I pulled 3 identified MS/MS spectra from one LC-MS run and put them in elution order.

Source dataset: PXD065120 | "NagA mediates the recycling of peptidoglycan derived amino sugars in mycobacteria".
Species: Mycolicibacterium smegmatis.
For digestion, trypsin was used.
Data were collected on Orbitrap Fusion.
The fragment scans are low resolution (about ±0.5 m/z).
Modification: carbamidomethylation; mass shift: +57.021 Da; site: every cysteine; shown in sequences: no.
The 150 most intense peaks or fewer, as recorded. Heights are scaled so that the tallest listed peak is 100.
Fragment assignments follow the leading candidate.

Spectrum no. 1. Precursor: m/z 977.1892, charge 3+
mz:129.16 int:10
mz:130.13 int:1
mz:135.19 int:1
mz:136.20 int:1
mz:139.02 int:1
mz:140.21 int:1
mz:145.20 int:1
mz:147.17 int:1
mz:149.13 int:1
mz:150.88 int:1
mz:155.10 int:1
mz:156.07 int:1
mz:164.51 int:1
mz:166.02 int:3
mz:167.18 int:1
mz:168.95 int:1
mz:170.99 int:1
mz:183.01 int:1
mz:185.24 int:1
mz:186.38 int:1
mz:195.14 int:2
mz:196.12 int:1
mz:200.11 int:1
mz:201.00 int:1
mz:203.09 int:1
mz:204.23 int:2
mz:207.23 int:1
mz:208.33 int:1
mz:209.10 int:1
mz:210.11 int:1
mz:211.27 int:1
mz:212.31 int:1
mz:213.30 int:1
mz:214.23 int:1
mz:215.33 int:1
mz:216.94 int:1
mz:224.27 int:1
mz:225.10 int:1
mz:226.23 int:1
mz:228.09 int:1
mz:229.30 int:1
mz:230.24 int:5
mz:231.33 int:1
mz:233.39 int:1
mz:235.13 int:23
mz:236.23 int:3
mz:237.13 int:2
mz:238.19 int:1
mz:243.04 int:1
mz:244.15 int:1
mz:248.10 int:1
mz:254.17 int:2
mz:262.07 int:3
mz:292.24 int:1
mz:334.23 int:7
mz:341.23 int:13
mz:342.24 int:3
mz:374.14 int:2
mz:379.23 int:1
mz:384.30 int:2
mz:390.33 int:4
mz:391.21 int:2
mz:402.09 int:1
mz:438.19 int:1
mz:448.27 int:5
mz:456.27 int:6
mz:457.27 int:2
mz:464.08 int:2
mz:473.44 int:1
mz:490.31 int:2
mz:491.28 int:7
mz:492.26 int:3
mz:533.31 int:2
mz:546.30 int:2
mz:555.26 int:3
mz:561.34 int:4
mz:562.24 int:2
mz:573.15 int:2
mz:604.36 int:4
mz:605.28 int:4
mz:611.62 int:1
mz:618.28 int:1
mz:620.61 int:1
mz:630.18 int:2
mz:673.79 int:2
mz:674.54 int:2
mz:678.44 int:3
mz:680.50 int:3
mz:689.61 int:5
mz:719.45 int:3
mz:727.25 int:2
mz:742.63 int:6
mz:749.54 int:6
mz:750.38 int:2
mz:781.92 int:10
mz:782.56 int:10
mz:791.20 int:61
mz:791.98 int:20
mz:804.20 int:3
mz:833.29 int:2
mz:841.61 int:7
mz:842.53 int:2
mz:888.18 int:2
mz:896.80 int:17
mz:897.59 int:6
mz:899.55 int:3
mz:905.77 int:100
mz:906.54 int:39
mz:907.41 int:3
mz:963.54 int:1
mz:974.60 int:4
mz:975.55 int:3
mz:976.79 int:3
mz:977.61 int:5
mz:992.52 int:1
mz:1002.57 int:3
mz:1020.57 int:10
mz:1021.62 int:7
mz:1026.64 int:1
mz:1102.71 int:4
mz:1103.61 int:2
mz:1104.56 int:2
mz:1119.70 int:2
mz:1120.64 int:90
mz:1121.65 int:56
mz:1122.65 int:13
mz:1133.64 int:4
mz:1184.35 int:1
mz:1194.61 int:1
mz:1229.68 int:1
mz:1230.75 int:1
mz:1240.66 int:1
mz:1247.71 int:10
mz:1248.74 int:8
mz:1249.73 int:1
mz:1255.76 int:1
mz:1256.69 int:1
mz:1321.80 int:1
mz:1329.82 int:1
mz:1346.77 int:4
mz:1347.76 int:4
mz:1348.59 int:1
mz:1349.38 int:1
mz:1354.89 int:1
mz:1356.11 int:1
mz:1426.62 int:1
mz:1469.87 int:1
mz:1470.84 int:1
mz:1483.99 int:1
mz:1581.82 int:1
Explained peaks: [(235.13, "b_5(2+)"), (341.23, "b_3"), (782.56, "b_16(2+)"), (1247.71, "y_13-H2O"), (1248.74, "y_13-H2O iso1"), (491.28, "y_5"), (974.60, "y_10"), (604.36, "y_6"), (719.45, "y_15(2+)"), (492.26, "y_5 iso1"), (678.44, "b_14(2+)"), (975.55, "y_10 iso1")]
Leading candidate: KVIAGDVLAAFAQAHATPPPDPTGIASSAR
Confidence: 90%

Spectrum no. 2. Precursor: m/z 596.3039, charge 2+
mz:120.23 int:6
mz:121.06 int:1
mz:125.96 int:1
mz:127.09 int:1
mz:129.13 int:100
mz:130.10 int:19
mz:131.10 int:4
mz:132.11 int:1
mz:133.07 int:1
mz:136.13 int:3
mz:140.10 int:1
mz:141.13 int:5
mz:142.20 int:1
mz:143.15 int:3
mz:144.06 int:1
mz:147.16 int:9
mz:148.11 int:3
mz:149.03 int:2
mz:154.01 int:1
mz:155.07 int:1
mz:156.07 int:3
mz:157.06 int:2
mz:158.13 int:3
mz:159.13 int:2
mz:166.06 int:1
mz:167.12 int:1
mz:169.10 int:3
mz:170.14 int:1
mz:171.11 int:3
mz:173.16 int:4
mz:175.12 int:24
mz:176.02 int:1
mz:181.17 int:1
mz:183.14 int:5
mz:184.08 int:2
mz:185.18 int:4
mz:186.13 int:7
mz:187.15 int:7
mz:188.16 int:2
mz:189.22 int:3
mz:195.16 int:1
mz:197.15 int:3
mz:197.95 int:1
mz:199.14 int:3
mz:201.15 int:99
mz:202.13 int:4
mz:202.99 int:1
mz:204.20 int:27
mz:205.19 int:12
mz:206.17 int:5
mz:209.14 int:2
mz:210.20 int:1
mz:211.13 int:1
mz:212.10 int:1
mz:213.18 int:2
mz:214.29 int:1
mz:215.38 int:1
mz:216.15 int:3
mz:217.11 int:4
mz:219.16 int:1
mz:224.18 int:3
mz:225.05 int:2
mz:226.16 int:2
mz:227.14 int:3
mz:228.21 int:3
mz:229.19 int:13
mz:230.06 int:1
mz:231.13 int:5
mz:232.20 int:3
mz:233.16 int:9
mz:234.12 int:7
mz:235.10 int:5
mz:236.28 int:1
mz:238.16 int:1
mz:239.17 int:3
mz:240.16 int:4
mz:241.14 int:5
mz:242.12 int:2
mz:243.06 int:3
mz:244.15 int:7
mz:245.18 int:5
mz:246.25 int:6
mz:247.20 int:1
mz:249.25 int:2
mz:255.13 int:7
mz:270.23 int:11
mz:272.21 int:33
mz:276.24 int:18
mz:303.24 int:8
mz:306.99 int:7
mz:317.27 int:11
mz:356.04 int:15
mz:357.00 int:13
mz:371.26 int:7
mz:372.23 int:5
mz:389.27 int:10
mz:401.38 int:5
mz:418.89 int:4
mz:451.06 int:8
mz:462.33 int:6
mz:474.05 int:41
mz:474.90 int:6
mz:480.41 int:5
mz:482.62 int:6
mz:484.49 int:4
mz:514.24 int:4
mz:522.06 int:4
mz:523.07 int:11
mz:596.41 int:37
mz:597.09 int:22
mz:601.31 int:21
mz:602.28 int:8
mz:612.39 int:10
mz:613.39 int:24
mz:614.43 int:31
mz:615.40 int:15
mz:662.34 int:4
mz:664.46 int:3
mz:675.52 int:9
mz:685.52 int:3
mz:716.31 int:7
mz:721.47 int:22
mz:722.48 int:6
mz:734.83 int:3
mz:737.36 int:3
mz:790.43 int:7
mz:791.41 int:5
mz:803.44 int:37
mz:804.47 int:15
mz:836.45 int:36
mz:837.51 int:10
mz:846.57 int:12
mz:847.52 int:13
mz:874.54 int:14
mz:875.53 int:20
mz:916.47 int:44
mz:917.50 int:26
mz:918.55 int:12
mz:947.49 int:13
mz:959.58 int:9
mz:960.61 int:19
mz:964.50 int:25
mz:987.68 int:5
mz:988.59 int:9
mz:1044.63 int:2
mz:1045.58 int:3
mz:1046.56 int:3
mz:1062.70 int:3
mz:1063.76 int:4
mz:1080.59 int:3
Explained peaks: [(916.47, "y_8"), (803.44, "y_7"), (272.21, "y_2"), (917.50, "y_8 iso1"), (175.12, "y_1"), (601.31, "y_5"), (276.24, "b_2"), (804.47, "y_7 iso1"), (523.07, "y_9(2+)"), (389.27, "b_3"), (602.28, "y_5 iso1"), (255.13, "y_2-NH3"), (716.31, "y_6"), (371.26, "b_3-H2O"), (401.38, "y_3"), (662.34, "b_6"), (158.13, "y_1-NH3"), (1044.63, "y_9")]
Leading candidate: FKLSDAEEPR
Confidence: 98%

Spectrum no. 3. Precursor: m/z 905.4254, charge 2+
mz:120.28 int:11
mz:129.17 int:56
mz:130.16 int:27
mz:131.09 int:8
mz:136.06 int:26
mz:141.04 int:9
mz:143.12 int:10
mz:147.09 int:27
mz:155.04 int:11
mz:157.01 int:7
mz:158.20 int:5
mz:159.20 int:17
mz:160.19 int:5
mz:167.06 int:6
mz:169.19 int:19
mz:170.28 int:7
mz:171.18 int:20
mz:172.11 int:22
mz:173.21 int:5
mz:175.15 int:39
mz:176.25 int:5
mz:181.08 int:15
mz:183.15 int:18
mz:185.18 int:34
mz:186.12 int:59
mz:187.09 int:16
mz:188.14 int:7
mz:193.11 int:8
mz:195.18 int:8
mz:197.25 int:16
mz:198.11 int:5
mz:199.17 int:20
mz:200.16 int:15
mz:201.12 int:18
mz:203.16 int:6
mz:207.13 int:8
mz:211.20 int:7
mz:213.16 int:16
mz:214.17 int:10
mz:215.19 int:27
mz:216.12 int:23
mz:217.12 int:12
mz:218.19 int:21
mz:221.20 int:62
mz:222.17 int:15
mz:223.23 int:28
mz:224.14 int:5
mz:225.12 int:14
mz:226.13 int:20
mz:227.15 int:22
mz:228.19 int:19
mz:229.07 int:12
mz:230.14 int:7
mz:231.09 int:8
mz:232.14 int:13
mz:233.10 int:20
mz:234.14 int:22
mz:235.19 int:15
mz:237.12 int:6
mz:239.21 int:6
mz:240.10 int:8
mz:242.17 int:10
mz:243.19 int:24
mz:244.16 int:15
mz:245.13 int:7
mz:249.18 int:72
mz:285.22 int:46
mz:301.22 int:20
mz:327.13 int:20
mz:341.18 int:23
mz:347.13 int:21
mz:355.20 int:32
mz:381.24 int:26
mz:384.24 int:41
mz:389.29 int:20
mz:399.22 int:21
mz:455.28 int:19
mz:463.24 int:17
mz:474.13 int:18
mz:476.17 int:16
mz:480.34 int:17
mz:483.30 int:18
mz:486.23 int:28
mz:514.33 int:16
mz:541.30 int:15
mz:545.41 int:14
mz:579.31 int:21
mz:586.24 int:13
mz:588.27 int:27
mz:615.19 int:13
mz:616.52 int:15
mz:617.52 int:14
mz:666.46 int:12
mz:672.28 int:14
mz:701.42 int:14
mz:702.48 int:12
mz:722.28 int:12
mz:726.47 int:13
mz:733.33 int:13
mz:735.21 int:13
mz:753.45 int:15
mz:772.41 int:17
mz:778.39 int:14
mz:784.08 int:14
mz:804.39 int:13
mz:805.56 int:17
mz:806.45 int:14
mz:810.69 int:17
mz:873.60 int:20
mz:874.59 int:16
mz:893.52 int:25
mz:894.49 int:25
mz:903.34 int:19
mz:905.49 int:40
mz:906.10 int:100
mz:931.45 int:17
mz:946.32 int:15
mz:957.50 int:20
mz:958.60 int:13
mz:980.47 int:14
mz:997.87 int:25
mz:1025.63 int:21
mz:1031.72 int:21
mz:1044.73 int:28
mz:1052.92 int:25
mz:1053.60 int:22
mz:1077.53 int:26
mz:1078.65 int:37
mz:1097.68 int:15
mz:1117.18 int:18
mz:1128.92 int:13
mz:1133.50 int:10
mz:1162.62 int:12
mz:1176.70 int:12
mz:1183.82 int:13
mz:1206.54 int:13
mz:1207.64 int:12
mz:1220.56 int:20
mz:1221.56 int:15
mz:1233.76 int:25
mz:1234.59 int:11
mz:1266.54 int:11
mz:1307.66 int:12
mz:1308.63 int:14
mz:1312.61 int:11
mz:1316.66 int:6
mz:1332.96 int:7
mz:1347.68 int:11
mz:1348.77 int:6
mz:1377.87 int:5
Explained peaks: [(175.15, "y_1"), (486.23, "b_4-NH3"), (588.27, "y_5"), (1077.53, "y_10"), (243.19, "b_2-H2O"), (389.29, "b_3"), (233.10, "a_2"), (873.60, "y_8"), (772.41, "y_7"), (701.42, "y_6"), (733.33, "b_6"), (1206.54, "y_11"), (586.24, "b_5-H2O"), (1307.66, "y_12"), (1207.64, "y_11 iso1"), (157.01, "y_1-H2O")]
Leading candidate: EMQNTEGFTALIDANR
Confidence: 90%